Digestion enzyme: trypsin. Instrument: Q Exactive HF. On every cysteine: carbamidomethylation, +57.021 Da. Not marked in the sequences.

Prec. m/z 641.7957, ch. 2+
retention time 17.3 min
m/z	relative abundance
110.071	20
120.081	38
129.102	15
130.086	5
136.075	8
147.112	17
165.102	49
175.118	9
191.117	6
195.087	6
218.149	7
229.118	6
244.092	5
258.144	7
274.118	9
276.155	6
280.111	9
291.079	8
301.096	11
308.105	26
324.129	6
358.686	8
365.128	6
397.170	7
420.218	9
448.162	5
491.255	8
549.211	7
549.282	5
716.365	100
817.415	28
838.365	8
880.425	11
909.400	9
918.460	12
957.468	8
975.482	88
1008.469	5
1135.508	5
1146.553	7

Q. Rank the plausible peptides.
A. FCGTTPQASTGR
How sure: confident, 99%
Not ruled out: none found

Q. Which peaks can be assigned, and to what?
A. 120.08: imm. F | 175.12: y1 | 280.11: a2 | 308.11: b2 | 358.69: y7^2+ | 365.13: b3 | 420.22: y4 | 448.16: b4-H2O | 491.26: y5 | 549.21: b5-H2O | 716.37: y7 | 817.42: y8 | 918.46: y9 | 957.47: y10-H2O | 975.48: y10 | 1135.51: y11
Looks chimeric with: HGNEATLDAVEK, 2+, precursor 642.31. Ions: 147.11: y1 | 195.09: b2 | 276.16: y2 | 838.37: b8 | 909.40: b9 | 1008.47: b10 | 1146.55: y11